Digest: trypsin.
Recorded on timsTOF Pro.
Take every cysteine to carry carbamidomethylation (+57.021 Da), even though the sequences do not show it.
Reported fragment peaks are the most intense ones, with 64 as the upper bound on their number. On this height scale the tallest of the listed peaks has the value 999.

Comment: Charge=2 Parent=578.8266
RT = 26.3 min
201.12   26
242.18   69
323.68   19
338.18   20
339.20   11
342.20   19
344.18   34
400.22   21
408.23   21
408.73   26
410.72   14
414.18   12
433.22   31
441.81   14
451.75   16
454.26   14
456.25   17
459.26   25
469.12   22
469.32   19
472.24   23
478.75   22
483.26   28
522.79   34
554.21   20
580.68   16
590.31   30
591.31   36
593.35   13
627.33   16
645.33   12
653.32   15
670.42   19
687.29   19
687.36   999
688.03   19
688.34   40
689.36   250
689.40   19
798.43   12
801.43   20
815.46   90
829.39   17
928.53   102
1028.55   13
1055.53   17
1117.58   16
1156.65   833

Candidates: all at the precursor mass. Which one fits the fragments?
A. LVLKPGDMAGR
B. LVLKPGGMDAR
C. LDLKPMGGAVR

C, LDLKPMGGAVR. b and y ions matched: 0 for A, 1 for B and 8 for C.

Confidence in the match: 0.99
Ions assigned: 201.12 -> a2; 342.20 -> b3; 344.18 -> y7^2+; 408.23 -> y8^2+; 414.18 -> int. PMGGA; 456.25 -> y9-NH3^2+; 459.26 -> y5; 483.26 -> b10-NH3^2+; 590.31 -> y6; 687.36 -> y7; 798.43 -> y8-NH3; 815.46 -> y8; 928.53 -> y9; 1156.65 -> p